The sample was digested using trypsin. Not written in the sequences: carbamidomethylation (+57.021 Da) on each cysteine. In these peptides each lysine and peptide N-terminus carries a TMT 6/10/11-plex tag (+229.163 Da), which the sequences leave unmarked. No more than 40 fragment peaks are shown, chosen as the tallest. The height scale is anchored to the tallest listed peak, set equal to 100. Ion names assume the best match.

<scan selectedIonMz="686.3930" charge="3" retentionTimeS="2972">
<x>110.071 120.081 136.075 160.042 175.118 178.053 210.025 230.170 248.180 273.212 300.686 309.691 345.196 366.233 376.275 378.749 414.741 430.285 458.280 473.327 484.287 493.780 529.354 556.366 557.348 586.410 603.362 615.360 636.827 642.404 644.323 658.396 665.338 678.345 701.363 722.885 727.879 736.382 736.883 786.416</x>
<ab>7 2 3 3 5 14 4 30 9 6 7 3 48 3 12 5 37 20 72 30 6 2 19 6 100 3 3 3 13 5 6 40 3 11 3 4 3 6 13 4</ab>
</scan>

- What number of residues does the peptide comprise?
  14 residues in total.

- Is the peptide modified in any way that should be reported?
  The answer is yes: deamidation on N5.

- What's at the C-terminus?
  It is lysine (K).

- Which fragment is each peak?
  230.170 [intact tag]; 300.686 [b3^2]; 345.196 [b1]; 376.275 [y1]; 414.741 [b5^2]; 473.327 [y2]; 484.287 [internal-VRIN[Deamidated]]; 586.410 [y3]; 644.323 [b9^2]; 736.382 [b11^2]

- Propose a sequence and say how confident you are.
  DVRIN[Deamidated]SNEELALPK [highly likely, 95%]

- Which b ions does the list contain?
  b1, b3, b5, b9 and b11.

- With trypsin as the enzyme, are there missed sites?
  The missed-cleavage count is 1, with no cut after R3.

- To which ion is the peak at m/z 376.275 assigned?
  Assignment for m/z 376.275: y1, i.e. the last residue (K), charge 1+.